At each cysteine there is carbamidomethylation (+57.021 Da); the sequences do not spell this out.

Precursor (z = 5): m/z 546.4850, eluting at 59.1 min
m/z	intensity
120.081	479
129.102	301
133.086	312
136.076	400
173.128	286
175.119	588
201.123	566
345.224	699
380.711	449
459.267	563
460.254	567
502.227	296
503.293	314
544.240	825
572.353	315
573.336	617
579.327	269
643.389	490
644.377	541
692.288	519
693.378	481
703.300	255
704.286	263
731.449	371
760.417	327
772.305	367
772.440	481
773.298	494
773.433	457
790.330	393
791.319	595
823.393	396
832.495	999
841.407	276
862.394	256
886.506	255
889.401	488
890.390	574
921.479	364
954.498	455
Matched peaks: 175.12 -> y1+ +R, 345.22 -> y3+ +GL, 459.27 -> y4+ +N, 572.35 -> y5+ +L, 643.39 -> y6+ +A, 703.30 -> b6+, 790.33 -> b7+ +S, 889.40 -> b8+ +V, 544.24 -> internal PPGYE, 136.08 -> immonium Y
Possible peptides:
- RETNSDSVPPGYEPISLLEALNGLR with an M+1 precursor [55%]
- RETN[+0.9840]SDSVPPGYEPISLLEALNGLR [30%]
A deamidated peptide is hard to tell from a heavier isotope of the unmodified one.
Protein's organism: Homo sapiens
Precursor neutral mass: 2727.389 Da (M+1 peak)

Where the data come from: Sample from Homo sapiens. Proteins were cut into peptides with trypsin. These are HCD spectra.